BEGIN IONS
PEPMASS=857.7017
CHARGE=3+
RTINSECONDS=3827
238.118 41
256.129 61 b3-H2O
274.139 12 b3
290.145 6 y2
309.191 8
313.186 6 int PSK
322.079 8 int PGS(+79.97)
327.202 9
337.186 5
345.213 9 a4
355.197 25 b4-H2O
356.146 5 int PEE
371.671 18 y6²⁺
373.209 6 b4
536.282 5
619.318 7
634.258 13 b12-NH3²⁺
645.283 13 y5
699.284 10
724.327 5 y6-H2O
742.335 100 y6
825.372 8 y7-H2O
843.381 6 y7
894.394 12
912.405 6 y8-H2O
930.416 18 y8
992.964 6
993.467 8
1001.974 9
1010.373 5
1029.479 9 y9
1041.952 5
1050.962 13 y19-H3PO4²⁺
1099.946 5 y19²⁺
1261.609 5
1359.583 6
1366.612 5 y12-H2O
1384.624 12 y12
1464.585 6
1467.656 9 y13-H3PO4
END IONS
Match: ATTVPGS(+79.97)PSKT(+79.97)PEEVSTPPEEDR
Probability: 65%
Other contenders: ATTVPGSPS(+79.97)KT(+79.97)PEEVSTPPEEDR, 10%; ATTVPGS(+79.97)PS(+79.97)KTPEEVSTPPEEDR, 10%

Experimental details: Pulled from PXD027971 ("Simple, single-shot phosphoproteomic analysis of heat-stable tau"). The study covers Macaca mulatta and Rattus norvegicus. Sample details: material: dorsolateral prefrontal cortex; time: 15.5 years of age; age group: young; extract: heat-stable fraction, TiO2 phosphopeptide enrichment. Proteolytic enzyme: trypsin. Acquisition was done on Q Exactive.